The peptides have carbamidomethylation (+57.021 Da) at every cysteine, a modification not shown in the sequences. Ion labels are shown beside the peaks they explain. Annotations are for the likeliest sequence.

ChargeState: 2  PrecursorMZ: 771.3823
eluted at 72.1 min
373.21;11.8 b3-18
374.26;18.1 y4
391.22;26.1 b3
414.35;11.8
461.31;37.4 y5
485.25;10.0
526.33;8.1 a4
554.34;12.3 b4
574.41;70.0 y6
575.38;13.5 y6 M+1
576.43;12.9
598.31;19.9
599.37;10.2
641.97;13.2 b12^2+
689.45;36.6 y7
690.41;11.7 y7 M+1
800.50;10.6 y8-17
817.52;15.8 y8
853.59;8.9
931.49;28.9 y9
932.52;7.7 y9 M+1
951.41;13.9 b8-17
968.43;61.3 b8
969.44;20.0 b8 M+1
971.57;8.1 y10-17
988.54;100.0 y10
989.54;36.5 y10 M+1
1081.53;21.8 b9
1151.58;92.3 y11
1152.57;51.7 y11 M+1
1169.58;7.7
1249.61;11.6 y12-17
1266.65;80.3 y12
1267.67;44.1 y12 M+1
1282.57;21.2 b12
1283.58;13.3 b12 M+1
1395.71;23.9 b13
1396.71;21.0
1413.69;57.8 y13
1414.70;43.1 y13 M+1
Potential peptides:
* KFDYGNQDISGGIK - 99%
Mass error: -1.4 ppm
Intensity explained: 91%
Bond coverage: 12 of 13
Taxon: Bdellovibrio bacteriovorus
Order not shown by the fragments: none

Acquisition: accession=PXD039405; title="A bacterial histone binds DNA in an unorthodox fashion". Peptides were produced with trypsin as the protease. Dissociation method: CID. MS2 resolution: low (0.5 m/z tolerance).